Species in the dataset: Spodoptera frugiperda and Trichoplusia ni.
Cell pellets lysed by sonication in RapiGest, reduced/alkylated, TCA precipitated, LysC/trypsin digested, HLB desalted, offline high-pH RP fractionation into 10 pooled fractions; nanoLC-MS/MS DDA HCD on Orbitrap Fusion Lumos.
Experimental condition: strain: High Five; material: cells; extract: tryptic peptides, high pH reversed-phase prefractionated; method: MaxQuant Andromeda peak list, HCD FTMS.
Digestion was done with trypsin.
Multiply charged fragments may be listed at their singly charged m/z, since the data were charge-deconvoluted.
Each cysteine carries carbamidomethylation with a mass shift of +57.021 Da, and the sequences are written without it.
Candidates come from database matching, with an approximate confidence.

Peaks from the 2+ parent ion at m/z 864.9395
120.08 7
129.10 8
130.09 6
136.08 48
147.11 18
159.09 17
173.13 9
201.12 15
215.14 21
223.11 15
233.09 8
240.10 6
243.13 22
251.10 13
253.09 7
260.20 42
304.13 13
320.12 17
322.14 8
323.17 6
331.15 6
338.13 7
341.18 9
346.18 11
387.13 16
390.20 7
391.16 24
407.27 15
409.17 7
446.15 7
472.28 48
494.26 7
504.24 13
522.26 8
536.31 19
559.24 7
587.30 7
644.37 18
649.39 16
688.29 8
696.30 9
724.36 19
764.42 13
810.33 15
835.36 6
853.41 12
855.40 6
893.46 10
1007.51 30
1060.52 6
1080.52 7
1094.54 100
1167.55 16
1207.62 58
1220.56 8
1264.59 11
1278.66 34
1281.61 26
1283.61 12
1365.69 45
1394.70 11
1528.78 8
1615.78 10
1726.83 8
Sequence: ISYSALSNEDIEFLK (99%)
Modifications: none
Chemical formula: C78H121N17O27
Bond coverage: 14 of 14
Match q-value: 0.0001
Protein's organism: Trichoplusia ni
Precursor neutral mass: 1727.864 Da
Residues whose order the peaks leave open: none
Identified fragments:
mz,ion
120.08,F immonium
129.10,y1-18
130.09,y1-17
136.08,Y immonium
147.11,y1
173.13,a2
201.12,b2
215.14,internal-IE-28
223.11,internal-SY-28
233.09,internal-SY-18
243.13,internal-IE
251.10,internal-SY
260.20,y2
304.13,internal-YSA-18
320.12,internal-SYS-18
322.14,internal-YSA
338.13,internal-SYS
346.18,b3-18
390.20,internal-IEF
407.27,y3
409.17,internal-SYSA
446.15,internal-SNED
494.26,a5
504.24,b5-18
522.26,b5
536.31,y4
649.39,y5
764.42,y6
893.46,y7
1007.51,y8
1094.54,y9
1207.62,y10
1278.66,y11
1365.69,y12
1615.78,y14